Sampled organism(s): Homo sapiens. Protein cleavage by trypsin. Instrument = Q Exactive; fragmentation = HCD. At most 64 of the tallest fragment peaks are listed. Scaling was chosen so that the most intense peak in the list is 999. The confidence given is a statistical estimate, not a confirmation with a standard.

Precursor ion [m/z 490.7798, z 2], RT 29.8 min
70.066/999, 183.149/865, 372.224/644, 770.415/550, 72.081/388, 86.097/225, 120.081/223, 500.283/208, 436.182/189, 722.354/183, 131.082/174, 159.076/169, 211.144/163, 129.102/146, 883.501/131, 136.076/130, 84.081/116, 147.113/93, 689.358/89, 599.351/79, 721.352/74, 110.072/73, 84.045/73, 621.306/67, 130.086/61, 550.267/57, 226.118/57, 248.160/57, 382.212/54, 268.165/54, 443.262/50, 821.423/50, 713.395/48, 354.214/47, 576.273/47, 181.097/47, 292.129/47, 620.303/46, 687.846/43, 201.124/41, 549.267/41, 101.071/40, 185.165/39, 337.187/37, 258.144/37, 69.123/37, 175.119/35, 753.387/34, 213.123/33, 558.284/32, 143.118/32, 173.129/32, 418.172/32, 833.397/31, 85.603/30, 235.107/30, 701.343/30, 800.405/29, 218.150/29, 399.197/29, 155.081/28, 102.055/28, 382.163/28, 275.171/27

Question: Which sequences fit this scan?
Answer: PIGNVGAPGAK (99%)

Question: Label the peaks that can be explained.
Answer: 147.11 is y(1), 218.15 is y(2), 275.17 is y(3), 372.22 is y(4), 443.26 is y(5), 500.28 is y(6), 599.35 is y(7), 713.40 is y(8), 770.42 is y(9), 883.50 is y(10), 211.14 is b(2), 268.17 is b(3), 382.21 is b(4), 129.10 is y(1)-H2O, 130.09 is y(1)-NH3, 201.12 is y(2)-NH3, 258.14 is y(3)-NH3, 354.21 is y(4)-H2O, 753.39 is y(9)-NH3, 689.36 is b(8)-NH3, 183.15 is a(2), 155.08 is int(PG), 226.12 is int(GAP), 70.07 is immonium P, 72.08 is immonium V, 84.08 is immonium K-NH3, 86.10 is immonium L/I

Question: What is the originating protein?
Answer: Collagen alpha-1(I) chain (COL1A1, P02452), residues 852 to 862.

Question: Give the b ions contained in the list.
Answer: b2, b3 and b4.